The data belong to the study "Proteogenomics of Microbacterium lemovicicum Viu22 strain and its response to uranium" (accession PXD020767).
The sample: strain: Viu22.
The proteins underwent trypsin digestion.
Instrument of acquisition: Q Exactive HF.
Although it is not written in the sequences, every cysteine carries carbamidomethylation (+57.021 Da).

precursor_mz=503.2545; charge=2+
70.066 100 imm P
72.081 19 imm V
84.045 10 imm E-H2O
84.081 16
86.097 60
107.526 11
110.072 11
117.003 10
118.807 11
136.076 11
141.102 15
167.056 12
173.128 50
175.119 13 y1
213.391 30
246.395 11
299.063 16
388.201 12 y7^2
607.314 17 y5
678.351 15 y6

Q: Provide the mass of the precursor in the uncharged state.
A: Evaluating 2 × (m/z − 1.00728) gives 1004.494 Da.

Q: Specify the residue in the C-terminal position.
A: Arginine, R.

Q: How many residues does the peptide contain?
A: Length: 9 residues.

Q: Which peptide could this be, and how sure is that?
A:
1. ETPAFEVGR: 99%

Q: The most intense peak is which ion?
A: It is imm P at m/z 70.066: the immonium ion of proline.

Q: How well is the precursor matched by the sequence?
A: A theoretical m/z of 503.2536 puts the error at +1.7 ppm.

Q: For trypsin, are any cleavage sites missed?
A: Missed cleavages: none.